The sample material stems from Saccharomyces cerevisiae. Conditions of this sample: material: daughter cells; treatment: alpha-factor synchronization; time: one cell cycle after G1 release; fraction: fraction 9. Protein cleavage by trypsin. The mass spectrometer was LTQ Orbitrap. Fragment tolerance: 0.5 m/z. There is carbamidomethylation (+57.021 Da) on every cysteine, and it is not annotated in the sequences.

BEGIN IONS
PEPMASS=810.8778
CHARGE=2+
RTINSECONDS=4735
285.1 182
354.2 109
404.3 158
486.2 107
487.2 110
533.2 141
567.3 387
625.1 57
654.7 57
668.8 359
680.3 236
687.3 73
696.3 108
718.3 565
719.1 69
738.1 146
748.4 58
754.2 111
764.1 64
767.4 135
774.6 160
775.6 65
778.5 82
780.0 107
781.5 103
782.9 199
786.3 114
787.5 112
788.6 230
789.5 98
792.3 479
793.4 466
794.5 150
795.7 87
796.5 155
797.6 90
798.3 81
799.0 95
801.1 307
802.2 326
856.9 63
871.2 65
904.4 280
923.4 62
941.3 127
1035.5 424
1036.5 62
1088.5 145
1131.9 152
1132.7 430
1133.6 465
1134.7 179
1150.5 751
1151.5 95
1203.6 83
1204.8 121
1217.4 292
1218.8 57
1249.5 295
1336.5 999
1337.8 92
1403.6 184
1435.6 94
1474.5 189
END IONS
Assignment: NAVSVDMSHFEWAK
Confidence: 99%
PTMs: none
Formula: C72H105N19O22S
Theoretical neutral mass: 1619.7402 Da
Precursor mass error: +0.5 ppm
Explained intensity: 49%
Backbone bonds with an ion: 10 of 13
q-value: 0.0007
Precursor neutral mass: 1619.741 Da
Residues the ladder does not order: N1-A2, S8-H9, A13-K14
Annotation: y11 (1336.5), y9 (1150.5), y12++ (718.3), y8 (1035.5), y11++ (668.8), precursor-H2O++ (802.2), y10 (1249.5), b11 (1217.4), y7 (904.4), y5 (680.3), b12 (1403.6), b3 (285.1), y3 (404.3), b10 (1088.5), y4 (533.2), b9 (941.3), b8-H2O (786.3), b4-H2O (354.2), y9 isotope (1151.5), y12 (1435.6), b9-H2O (923.4), y8 isotope (1036.5), y10++ (625.1)